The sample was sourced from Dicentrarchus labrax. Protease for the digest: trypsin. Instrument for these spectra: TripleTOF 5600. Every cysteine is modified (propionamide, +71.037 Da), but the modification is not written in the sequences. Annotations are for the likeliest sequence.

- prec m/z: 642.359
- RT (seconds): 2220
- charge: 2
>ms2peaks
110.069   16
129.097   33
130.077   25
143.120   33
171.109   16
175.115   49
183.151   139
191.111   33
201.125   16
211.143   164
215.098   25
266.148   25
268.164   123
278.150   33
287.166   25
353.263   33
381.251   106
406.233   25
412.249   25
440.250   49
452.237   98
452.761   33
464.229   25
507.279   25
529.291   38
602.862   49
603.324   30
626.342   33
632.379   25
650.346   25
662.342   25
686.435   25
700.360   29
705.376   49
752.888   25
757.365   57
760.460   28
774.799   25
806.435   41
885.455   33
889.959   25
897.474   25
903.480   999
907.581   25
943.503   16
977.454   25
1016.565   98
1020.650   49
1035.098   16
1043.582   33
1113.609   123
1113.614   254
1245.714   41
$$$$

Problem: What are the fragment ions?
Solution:
143.12 → a2
183.15 → internal LP-CO
211.14 → internal LP
268.16 → b3
278.15 → y2
381.25 → b4
440.25 → internal PTLQ
452.24 → y7^2+
464.23 → y3
705.38 → y5
757.37 → internal PTLQWM
806.44 → y6
885.46 → y7-H2O
903.48 → y7
1016.57 → y8
1113.61 → y9

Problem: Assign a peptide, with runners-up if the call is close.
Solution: GLPLPTLQWMK
Estimated confidence: 99%

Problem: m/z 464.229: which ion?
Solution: The peak at m/z 464.229 is y3: the last 3 residues (WMK), charge 1+.